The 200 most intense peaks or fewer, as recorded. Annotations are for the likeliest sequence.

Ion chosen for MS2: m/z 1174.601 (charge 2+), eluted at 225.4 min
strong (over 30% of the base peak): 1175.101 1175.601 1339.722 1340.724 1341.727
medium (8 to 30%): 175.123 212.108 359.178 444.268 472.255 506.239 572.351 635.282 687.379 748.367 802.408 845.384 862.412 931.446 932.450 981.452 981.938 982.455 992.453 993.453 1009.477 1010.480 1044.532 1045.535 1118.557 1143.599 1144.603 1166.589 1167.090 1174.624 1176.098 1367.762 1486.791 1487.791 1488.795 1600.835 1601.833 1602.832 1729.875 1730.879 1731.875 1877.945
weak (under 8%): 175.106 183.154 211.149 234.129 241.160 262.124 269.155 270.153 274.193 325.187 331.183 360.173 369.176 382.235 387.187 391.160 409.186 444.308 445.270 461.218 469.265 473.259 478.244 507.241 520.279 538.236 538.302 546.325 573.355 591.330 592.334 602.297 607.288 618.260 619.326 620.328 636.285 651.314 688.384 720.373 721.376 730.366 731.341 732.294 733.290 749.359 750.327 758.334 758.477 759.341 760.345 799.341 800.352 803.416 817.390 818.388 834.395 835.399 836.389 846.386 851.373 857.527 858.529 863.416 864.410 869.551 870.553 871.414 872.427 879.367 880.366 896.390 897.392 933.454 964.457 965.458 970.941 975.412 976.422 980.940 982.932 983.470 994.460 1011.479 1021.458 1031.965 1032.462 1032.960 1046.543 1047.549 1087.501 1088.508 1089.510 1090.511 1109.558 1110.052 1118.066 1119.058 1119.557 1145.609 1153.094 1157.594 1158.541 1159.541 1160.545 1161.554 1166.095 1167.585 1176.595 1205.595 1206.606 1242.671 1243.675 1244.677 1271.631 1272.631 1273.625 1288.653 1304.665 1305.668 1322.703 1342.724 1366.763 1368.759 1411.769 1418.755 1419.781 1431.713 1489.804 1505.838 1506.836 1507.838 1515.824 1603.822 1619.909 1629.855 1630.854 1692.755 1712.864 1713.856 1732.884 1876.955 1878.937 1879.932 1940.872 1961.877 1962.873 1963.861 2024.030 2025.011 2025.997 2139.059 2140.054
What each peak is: 572.351 is y5, 687.379 is y6, 802.408 is y7, 931.446 is y8, 1044.532 is y9, 1143.599 is y10, 1242.671 is y11, 1339.722 is y12, 1486.791 is y13, 1600.835 is y14, 1729.875 is y15, 1876.955 is y16, 2024.030 is y17, 1118.066 is y19(2+), 325.187 is b3, 472.255 is b4, 619.326 is b5, 748.367 is b6, 862.412 is b7, 1009.477 is b8, 1205.595 is b10, 1304.665 is b11, 1322.703 is y12-NH3, 1712.864 is y15-NH3, 602.297 is b5-NH3, 731.341 is b6-NH3, 845.384 is b7-NH3, 992.453 is b8-NH3, 591.330 is a5, 720.373 is a6, 1166.095 is parent-NH3(2+), 391.160 is FEN internal, 409.186 is NFF internal, 506.239 is PNFF internal, 635.282 is PNFFE internal, 473.259 is b4 13C, 507.241 is PNFF internal 13C, 573.355 is y5 13C, 592.334 is a5 13C, 620.328 is b5 13C, 636.285 is PNFFE internal 13C, 688.384 is y6 13C, 721.376 is a6 13C, 803.416 is y7 13C, 846.386 is b7-NH3 13C, 863.416 is b7 13C, 932.450 is y8 13C, 933.454 is y8 13C2, 993.453 is b8-NH3 13C, 994.460 is b8-NH3 13C2, 1010.480 is b8 13C, 1011.479 is b8 13C2, 1045.535 is y9 13C, 1046.543 is y9 13C2, 1047.549 is y9 13C3, 1144.603 is y10 13C, 1145.609 is y10 13C2, 1166.589 is parent-NH3(2+) 13C, 1167.090 is parent-NH3(2+) 13C2, 1167.585 is parent-NH3(2+) 13C3, 1206.606 is b10 13C, 1243.675 is y11 13C, 1244.677 is y11 13C2, 1305.668 is b11 13C, 1340.724 is y12 13C, 1341.727 is y12 13C2, 1342.724 is y12 13C3, 1487.791 is y13 13C, 1488.795 is y13 13C2, 1489.804 is y13 13C3, 1601.833 is y14 13C, 1602.832 is y14 13C2, 1603.822 is y14 13C3, 1713.856 is y15-NH3 13C, 1730.879 is y15 13C, 1731.875 is y15 13C2, 1732.884 is y15 13C3
Peptide: LPNFFENFPVVLQ[+0.9840]DDQGIVR
Confidence: almost certain, 99%
Formula: C109H162N26O32 | Explained intensity: 54% | Backbone bonds with an ion: 14 of 19 | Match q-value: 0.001

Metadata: Enzymatic digestion was performed using trypsin. Spectra from Q Exactive, fragmentation method HCD.